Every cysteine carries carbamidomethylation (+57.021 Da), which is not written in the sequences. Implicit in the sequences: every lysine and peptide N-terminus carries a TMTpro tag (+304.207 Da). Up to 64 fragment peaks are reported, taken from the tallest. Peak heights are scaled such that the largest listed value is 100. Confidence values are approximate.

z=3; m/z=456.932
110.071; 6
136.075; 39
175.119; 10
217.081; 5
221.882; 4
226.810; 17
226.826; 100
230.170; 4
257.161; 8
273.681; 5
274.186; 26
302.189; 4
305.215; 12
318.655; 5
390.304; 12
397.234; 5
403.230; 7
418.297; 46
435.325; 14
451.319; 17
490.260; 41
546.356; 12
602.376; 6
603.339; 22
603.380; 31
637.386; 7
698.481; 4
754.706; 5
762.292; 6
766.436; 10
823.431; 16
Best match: IQGYLSEVR
Probability correct: 0.99
Modifications: only the fixed ones
Formula: C55[13C]7H102N14[15N]2O18
Explained intensity: 59%
Backbone bonds with an ion: 8 of 8
Precursor neutral mass: 1367.774 Da
Fragment assignments: {"175.12": "y1", "274.19": "y2", "403.23": "y3", "490.26": "y4", "603.34": "y5", "823.43": "y7", "418.30": "b1", "546.36": "b2", "603.38": "b3", "766.44": "b4", "257.16": "y2-NH3", "390.30": "a1", "217.08": "internal-SE", "136.08": "immonium Y", "305.22": "intact tag"}

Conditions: Organism of origin: Bdellovibrio bacteriovorus HD100. Experimental condition: strain: HD100 and K-12 MG1655; material: cell pellet; genotype: wild type; medium: Ca/HEPES buffer. Proteins were proteolysed with trypsin. The instrument in this experiment was Orbitrap Fusion Lumos.